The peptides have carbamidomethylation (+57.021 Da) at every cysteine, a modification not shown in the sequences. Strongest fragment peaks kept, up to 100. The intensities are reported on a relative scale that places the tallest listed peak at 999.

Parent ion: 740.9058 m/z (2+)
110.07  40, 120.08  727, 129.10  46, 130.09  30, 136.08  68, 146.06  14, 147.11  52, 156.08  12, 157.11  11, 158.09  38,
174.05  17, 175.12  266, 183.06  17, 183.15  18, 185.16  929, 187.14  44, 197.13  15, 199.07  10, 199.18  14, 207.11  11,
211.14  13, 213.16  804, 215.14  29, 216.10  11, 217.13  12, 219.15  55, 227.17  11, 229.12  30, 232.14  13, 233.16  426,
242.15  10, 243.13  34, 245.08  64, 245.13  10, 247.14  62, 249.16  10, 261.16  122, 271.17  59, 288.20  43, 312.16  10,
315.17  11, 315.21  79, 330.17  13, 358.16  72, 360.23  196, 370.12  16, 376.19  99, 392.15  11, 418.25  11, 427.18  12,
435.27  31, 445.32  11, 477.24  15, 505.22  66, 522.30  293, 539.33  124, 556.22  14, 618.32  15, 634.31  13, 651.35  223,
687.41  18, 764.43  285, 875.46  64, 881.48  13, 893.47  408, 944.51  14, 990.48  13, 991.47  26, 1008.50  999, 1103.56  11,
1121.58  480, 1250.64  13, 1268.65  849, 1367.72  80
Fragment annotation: 175.12 is y1; 288.20 is y2; 435.27 is y3; 522.30 is y4; 651.35 is y5; 764.43 is y6; 893.47 is y7; 1008.50 is y8; 1121.58 is y9; 1268.65 is y10; 1367.72 is y11; 213.16 is b2; 360.23 is b3; 157.11 is y1-H2O; 158.09 is y1-NH3; 271.17 is y2-NH3; 418.25 is y3-NH3; 875.46 is y7-H2O; 991.47 is y8-NH3; 1250.64 is y10-H2O; 185.16 is a2; 215.14 is internal EI-CO; 219.15 is internal VF-CO; 229.12 is internal ID; 233.16 is internal FI-CO; 243.13 is internal EI; 245.08 is internal DE; 247.14 is internal VF; 261.16 is internal FI; 312.16 is internal IES-H2O; 330.17 is internal IES; 358.16 is internal IDE; 376.19 is internal FID; 477.24 is internal IESF; 120.08 is immonium F
Proposed sequence: IVFIDEIESFLR, firm, 99%
Modifications: none; Precursor mass error: -0.2 ppm; Intensity explained: 89%; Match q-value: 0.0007; Neutral mass: 1479.797 Da; Termini: one end was not made by the enzyme; Residues whose order the peaks leave open: none

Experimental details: Organisms in this study: Spodoptera frugiperda and Trichoplusia ni. The sample: strain: Sf21; material: cells; extract: tryptic peptides, high pH reversed-phase prefractionated; method: MaxQuant Andromeda peak list, HCD FTMS. enzyme=trypsin. Note that fragments of known charge are reported as if singly charged.